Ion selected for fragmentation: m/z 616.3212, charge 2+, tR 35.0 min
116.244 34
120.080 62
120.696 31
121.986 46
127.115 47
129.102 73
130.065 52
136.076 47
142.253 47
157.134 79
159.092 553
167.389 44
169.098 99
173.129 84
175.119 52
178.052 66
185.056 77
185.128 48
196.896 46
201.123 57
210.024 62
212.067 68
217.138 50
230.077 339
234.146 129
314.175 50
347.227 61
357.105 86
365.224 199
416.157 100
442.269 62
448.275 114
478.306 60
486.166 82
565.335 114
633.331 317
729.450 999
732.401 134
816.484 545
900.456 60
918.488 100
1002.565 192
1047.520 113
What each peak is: 234.146 is y2 +SK | 347.227 is y3 +I | 448.275 is y4 +T | 729.450 is y7 +PAL | 365.224 is y7++ | 816.484 is y8 +S | 1002.565 is y9 +W | 230.077 is b2 +DN | 416.157 is b3 +W | 129.102 is y1-H2O | 212.067 is b2-H2O | 486.166 is b4-NH3 | 157.134 is int(AL-CO) | 169.098 is int(PA) | 173.129 is int(IS-CO) | 185.128 is int(AL) | 201.123 is int(IS) | 159.092 is immonium W
Peptide: DNWSPALTISK
How sure: confident, 99%
Modifications: none
Theoretical neutral mass: 1230.6245 Da
Precursor mass error: +2.8 ppm
Backbone bonds with an ion: 6 of 10
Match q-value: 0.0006
Order not fixed by the main ion series: D1-N2, P5-L7, S10-K11

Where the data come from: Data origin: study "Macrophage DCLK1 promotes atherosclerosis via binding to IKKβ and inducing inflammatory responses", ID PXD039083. Sample species: Homo sapiens. Sample details: strain: HEK293T; material: cell lysate immunoprecipitate; genotype: Flag-DCLK1 overexpression; extract: co-immunoprecipitation. Proteins were digested with trypsin. Fragmentation: HCD; instrument: Q Exactive Plus.